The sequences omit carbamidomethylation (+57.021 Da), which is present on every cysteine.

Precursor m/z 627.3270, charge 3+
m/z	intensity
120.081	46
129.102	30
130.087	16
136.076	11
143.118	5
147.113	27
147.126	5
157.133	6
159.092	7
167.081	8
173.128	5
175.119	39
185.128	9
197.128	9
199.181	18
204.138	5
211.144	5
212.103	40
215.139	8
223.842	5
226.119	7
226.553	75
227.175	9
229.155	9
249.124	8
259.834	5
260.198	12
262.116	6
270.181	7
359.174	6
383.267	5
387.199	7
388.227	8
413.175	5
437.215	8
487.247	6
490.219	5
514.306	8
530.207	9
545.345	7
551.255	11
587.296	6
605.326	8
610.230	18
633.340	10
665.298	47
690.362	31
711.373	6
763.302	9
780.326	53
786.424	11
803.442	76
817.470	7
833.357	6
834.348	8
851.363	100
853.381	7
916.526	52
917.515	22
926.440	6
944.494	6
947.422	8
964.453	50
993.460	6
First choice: SGNKFVGLLLADNNFDR
Assignment confidence: 99%
Also possible: none
Elemental formula: C83H130N24O26
Theoretical neutral mass: 1878.9588 Da
Precursor mass error: +0.2 ppm
Intensity explained: 58%
Backbone bonds with an ion: 11 of 16
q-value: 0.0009
Source protein: Diguanylate cyclase (CBS1_03215, A0ABX5QQU9)
Protein positions: 579-595
Precursor neutral mass: 1878.959 Da
Order not fixed by the main ion series: S1-K4, F5-V6, F15-D16
Assigned peaks:
120.081	46	imm F
129.102	30	n/a
130.087	16	n/a
136.076	11	n/a
143.118	5	n/a
147.113	27	n/a
147.126	5	n/a
157.133	6	internal LA-28
159.092	7	n/a
167.081	8	n/a
173.128	5	n/a
175.119	39	y1
185.128	9	internal LA
197.128	9	n/a
199.181	18	internal LL-28
204.138	5	n/a
211.144	5	n/a
212.103	40	n/a
215.139	8	n/a
223.842	5	n/a
226.119	7	n/a
226.553	75	n/a
227.175	9	internal LL
229.155	9	n/a
249.124	8	n/a
259.834	5	n/a
260.198	12	n/a
262.116	6	n/a
270.181	7	internal VGL
359.174	6	n/a
383.267	5	internal VGLL
387.199	7	b4
388.227	8	n/a
413.175	5	n/a
437.215	8	y3
487.247	6	n/a
490.219	5	n/a
514.306	8	n/a
530.207	9	n/a
545.345	7	n/a
551.255	11	y4
587.296	6	y10-17^2
605.326	8	n/a
610.230	18	n/a
633.340	10	b6
665.298	47	y5
690.362	31	b7
711.373	6	n/a
763.302	9	y6-17
780.326	53	y6
786.424	11	b8-17
803.442	76	b8
817.470	7	n/a
833.357	6	y7-18
834.348	8	y7-17
851.363	100	y7
853.381	7	n/a
916.526	52	b9
917.515	22	n/a
926.440	6	n/a
944.494	6	n/a
947.422	8	y8-17
964.453	50	y8
993.460	6	n/a

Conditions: The material is from Fervidobacterium changbaicum. Conditions of this sample: strain: CBS-1; genome: CP026721. Peptides were generated by digestion with trypsin. Recorded on Orbitrap Exploris 480.